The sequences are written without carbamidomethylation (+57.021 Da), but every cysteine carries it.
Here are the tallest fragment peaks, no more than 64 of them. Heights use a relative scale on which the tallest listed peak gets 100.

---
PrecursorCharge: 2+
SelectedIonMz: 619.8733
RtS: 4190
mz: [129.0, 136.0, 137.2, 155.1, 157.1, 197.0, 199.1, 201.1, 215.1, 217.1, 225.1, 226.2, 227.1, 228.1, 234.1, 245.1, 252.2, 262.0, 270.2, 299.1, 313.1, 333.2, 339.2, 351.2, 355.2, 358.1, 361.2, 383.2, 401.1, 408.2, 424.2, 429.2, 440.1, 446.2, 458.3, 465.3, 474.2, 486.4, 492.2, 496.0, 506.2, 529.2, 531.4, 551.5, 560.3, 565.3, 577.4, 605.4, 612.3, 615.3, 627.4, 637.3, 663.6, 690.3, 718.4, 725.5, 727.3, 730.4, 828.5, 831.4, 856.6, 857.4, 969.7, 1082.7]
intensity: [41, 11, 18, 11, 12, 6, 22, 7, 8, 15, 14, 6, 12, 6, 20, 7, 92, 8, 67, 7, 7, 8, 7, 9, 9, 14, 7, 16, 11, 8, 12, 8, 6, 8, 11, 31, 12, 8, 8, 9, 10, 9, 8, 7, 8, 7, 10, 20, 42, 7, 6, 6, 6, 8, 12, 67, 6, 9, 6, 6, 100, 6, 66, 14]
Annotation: 155.1 is y1+, 252.2 is y2+, 351.2 is y3+, 408.2 is y4+, 465.3 is y5+, 612.3 is y6+, 725.5 is y7+, 856.6 is y8+, 969.7 is y9+, 1082.7 is y10+, 157.1 is b2+, 270.2 is b3+, 383.2 is b4+, 627.4 is b6+, 831.4 is b8+, 137.2 is y1-H2O+, 234.1 is y2-H2O+, 333.2 is y3-H2O+, 129.0 is a2+, 355.2 is a4+, 486.4 is a5+, 857.4 is y8+ isotope
Putative IDs: {"GVLLMLFGGVPK[Label:13C(6)15N(2)]": "99%"}
Precursor error: -2.2 ppm | Explained intensity: 63% | Bond coverage: 10 of 11 | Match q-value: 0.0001 | Source protein: DNA replication licensing factor MCM6 (MCM6, Q14566) | Measured neutral mass: 1237.732 Da | Order not shown by the fragments: G1-V2

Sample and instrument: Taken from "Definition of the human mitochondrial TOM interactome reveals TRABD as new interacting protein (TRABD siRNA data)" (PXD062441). The origin of the sample is Homo sapiens. Conditions of this sample: strain: HEK293 Flp-In T-REx; material: whole cell lysate; medium: SILAC DMEM high glucose with 10% dialyzed FBS; time: 72 h after siRNA transfection; silac mix: TRABD siRNA versus non-targeting siRNA. The enzyme used for digestion was trypsin. Fragmentation by HCD; spectra measured on Orbitrap Ascend. Fragment tolerance: 0.5 m/z.